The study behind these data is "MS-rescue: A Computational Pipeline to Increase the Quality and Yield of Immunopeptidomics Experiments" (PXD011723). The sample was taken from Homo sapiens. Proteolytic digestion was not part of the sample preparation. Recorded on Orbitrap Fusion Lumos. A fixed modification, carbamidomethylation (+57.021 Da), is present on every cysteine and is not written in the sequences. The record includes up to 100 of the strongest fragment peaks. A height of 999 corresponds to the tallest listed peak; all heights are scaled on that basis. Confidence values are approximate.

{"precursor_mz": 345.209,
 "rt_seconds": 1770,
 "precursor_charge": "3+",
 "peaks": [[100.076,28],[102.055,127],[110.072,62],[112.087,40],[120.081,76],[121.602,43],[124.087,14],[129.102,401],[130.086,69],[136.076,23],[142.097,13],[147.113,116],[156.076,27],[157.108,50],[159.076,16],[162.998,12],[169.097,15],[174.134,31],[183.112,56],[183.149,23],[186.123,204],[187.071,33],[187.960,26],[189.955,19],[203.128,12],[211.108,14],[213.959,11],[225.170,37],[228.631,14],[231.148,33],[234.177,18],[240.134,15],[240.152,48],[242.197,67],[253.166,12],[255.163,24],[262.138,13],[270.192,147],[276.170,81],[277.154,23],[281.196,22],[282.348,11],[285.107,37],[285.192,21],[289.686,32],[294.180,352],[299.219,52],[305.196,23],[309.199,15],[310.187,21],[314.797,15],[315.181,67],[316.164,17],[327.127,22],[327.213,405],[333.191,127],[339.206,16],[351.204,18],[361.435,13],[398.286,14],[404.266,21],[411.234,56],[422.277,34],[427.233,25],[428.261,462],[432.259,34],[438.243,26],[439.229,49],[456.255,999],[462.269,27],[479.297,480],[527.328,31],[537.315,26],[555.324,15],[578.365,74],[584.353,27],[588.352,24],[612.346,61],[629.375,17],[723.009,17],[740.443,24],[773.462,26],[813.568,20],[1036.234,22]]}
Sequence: RIGEVGKKF
Conf.: 99%
PTMs: none
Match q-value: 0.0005
Protein: TBC1 domain family member 9B (TBC1D9B, Q66K14)
Protein positions: 1060-1068
Species: Homo sapiens
Observed mass: 1032.605 Da
Peak labels: b4 at 456.255; y4 at 479.297; a4 at 428.261; b3 at 327.213; y2 at 294.180; GK internal at 186.123; b2 at 270.192; imm E at 102.055; y2-H2O at 276.170; imm F at 120.081; y5 at 578.365; a2 at 242.197; b6 at 612.346; a3 at 299.219; b4-NH3 at 439.229; y4^2+ at 240.152; imm R-NH3 at 112.087; y3 at 422.277; GE internal at 187.071; y5^2+ at 289.686; a5 at 527.328; a6 at 584.353; y4-NH3 at 462.269; b4-H2O at 438.243; b5-H2O at 537.315; b7 at 740.443; y2-NH3 at 277.154; b3-NH3 at 310.187; VGK internal at 285.192; y3-H2O at 404.266; p-H2O^3+ at 339.206; GE-CO internal at 159.076; b5 at 555.324; b3-H2O at 309.199; b4^2+ at 228.631; b2-NH3 at 253.166; y3-NH3^2+ at 203.128